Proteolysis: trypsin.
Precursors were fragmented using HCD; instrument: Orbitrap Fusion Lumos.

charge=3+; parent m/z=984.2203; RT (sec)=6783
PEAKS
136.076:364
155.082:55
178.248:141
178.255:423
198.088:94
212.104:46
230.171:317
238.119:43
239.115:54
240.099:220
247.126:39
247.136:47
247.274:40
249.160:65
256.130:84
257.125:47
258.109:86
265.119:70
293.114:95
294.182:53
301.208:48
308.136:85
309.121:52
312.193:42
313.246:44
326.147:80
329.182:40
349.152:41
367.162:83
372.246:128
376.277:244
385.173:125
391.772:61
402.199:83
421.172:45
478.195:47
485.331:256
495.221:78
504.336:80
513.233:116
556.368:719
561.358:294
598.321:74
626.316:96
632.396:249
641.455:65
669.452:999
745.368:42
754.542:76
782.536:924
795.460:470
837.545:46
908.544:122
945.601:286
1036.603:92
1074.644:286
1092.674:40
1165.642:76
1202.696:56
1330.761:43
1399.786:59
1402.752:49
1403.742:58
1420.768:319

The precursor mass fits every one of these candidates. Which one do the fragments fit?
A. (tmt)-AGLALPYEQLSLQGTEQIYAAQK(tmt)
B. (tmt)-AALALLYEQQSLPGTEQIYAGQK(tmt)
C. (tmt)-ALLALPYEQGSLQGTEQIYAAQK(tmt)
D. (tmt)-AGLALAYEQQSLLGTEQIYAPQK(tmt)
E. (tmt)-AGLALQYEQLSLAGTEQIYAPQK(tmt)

B, namely (tmt)-AALALLYEQQSLPGTEQIYAGQK(tmt). Matched b and y ions per candidate: 3 for A, 19 for B, 3 for C, 4 for D and 3 for E.

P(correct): 0.99
Annotated peaks: 376.28 = y1 +K(tmt) | 504.34 = y2 +Q | 561.36 = y3 +G | 632.40 = y4 +A | 795.46 = y5 +Y | 908.54 = y6 +I | 1036.60 = y7 +Q | 1165.64 = y8 +E | 1420.77 = y11 +PGT | 301.21 = b1 +(tmt)-A | 372.25 = b2 +A | 485.33 = b3 +L | 556.37 = b4 +A | 669.45 = b5 +L | 782.54 = b6 +L | 945.60 = b7 +Y | 1074.64 = b8 +E | 1202.70 = b9 +Q | 1330.76 = b10 +Q | 1402.75 = y11-H2O | 1403.74 = y11-NH3 | 1399.79 = b11-H2O | 641.46 = a5 | 754.54 = a6 | 155.08 = internal PG | 238.12 = internal PGT-H2O | 240.10 = internal EQ-H2O | 256.13 = internal PGT | 257.13 = internal QQ | 258.11 = internal EQ | 265.12 = internal YE-CO | 293.11 = internal YE | 329.18 = internal QSL | 385.17 = internal PGTE | 421.17 = internal YEQ | 513.23 = internal PGTEQ | 626.32 = internal PGTEQI | 136.08 = imm(Y) | 230.17 = tag ion